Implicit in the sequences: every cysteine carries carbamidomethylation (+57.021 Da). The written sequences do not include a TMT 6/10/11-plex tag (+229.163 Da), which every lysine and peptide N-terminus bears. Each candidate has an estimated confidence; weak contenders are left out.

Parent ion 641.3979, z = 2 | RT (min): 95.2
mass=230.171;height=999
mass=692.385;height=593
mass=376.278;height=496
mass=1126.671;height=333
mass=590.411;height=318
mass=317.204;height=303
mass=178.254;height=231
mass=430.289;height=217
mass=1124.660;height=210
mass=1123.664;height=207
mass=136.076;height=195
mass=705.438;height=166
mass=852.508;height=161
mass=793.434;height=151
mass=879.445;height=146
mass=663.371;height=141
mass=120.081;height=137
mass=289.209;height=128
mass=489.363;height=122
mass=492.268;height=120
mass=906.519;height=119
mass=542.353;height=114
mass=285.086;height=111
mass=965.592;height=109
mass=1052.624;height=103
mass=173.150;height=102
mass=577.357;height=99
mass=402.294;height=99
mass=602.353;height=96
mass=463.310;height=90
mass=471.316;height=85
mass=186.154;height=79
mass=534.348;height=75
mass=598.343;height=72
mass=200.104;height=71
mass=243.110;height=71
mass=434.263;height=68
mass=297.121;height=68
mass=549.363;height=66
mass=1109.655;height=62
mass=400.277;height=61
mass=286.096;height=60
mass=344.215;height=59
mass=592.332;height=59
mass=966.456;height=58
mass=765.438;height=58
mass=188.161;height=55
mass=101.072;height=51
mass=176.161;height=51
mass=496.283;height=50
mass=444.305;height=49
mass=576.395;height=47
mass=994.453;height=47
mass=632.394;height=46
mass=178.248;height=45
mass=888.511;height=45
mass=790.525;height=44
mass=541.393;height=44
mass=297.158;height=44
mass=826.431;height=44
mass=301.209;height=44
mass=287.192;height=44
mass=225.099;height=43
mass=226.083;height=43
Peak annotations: 376.28 y1+ +K | 489.36 y2+ +I | 590.41 y3+ +T | 705.44 y4+ +D | 852.51 y5+ +F | 965.59 y6+ +L | 317.20 b1+ +S | 430.29 b2+ +L | 577.36 b3+ +F | 692.39 b4+ +D | 793.43 b5+ +T | 906.52 b6+ +I | 344.22 y4-H2O++ | 888.51 b6-H2O+ | 289.21 a1+ | 402.29 a2+ | 549.36 a3+ | 765.44 a5+ | 632.39 precursor-H2O++ | 120.08 imm. F | 230.17 tag ion
Putative IDs:
#1 SLFDTIK (prob. 99%)
PTMs: only the fixed ones
Precursor error: +5.2 ppm
Bonds covered: 6 of 6
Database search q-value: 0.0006
Observed mass: 1280.781 Da
Residues whose order the peaks leave open: none

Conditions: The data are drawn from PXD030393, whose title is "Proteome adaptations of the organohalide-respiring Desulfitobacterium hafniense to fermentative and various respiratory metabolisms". The sample is from Desulfitobacterium hafniense DCB-2. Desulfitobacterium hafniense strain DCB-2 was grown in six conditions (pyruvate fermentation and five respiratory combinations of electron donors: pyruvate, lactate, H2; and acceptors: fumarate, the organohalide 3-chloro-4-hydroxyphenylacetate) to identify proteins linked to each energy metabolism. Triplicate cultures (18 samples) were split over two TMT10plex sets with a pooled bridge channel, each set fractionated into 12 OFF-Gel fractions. Recorded for this sample: strain: DCB-2; material: cells; extract: OFF-Gel peptide fraction; fraction: 06. Protein cleavage by trypsin. Instrument: Orbitrap Fusion Lumos; fragmentation: HCD.